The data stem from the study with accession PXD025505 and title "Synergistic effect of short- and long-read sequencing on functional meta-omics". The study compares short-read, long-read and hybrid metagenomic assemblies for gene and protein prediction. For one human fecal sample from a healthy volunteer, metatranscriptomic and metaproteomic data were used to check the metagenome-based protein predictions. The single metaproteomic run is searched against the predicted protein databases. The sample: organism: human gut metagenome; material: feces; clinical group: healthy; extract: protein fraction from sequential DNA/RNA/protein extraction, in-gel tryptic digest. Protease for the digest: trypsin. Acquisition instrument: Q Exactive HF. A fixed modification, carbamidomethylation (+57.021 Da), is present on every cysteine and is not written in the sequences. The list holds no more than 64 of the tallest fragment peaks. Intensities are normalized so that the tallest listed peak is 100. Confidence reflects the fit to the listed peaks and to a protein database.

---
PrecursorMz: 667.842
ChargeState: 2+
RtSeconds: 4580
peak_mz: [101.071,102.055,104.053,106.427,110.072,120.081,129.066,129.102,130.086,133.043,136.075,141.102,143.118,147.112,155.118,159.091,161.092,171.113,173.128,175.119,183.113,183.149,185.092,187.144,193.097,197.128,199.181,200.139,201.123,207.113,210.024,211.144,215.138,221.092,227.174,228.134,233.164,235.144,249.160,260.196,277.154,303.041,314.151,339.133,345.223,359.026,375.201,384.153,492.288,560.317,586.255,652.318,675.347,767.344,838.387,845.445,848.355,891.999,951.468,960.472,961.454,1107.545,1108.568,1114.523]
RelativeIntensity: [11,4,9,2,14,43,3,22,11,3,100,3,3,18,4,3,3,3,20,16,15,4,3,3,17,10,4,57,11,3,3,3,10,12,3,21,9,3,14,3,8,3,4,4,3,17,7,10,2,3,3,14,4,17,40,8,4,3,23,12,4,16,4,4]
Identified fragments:
147.112	y1
260.196	y2
560.317	y4
675.347	y5
845.445	y7
960.472	y8
1107.545	y9
228.134	b2
375.201	b3
129.102	y1-H2O
130.086	y1-NH3
200.139	a2
143.118	internal GI-CO
171.113	internal GI
249.160	internal YL-CO
277.154	internal YL
110.072	imm(H)
120.081	imm(F)
136.075	imm(Y)
Peptide matches: {"NLFDGIDHYLK": "99%"}
Modifications: none | Elemental formula: C62H91N15O18 | Calculated mass: 1333.6667 Da | Explained intensity: 51% | Bonds covered: 7 of 10 | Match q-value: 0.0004 | Precursor neutral mass: 1333.669 Da | Order not fixed by the main ion series: N1-L2, G5-I6, H8-Y9